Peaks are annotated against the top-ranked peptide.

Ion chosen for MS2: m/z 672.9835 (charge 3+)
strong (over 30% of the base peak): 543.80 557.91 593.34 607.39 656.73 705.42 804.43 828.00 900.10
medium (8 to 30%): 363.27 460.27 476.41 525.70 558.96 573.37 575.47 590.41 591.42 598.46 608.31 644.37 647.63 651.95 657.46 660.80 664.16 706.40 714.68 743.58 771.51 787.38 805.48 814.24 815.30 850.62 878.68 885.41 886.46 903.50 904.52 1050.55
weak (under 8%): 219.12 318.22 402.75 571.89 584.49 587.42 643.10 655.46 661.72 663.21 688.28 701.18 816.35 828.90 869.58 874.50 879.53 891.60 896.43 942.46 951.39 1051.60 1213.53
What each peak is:
| m/z | ion |
|---|---|
| 363.27 | y3 +TSR |
| 590.41 | y5 +NI |
| 705.42 | y6 +D |
| 804.43 | y7 +V |
| 402.75 | y7^2+ |
| 903.50 | y8 +V |
| 815.30 | y14^2+ |
| 543.80 | y14^3+ |
| 850.62 | y15^2+ +A |
| 900.10 | y16^2+ +V |
| 219.12 | b2 +AM[+15.9949] |
| 318.22 | b3 +V |
| 951.39 | b9 |
| 557.91 | b10^2+ +Y |
| 1213.53 | b11 +V |
| 607.39 | b11^2+ |
| 656.73 | b12^2+ +V |
| 714.68 | b13^2+ +D |
| 771.51 | b14^2+ +N |
| 828.00 | b15^2+ +I |
| 878.68 | b16^2+ +T |
| 573.37 | y5-NH3 |
| 787.38 | y7-NH3 |
| 598.46 | b11-H2O^2+ |
| 869.58 | b16-H2O^2+ |
| 476.41 | y4 or b9^2+ |
| 706.40 | y6 isotope |
| 805.48 | y7 isotope |
| 904.52 | y8 isotope |
Rank 1: AM[+15.9949]VADKGM[+15.9949]DYVVDNITSR
Estimated confidence: 99%
Mods: oxidation on M2 and oxidation on M8
Molecular formula: C83H137N23O31S2
Precursor mass error: -0.3 ppm
Intensity explained: 67%
Backbone bonds with an ion: 11 of 17
Measured neutral mass: 2015.929 Da

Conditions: Organisms in this study: Bathymodiolus thermophilus and Bathymodiolus azoricus. Conditions of this sample: material: gill tissue. Peptides were generated by digestion with trypsin. The fragment scans are low resolution (about ±0.5 m/z).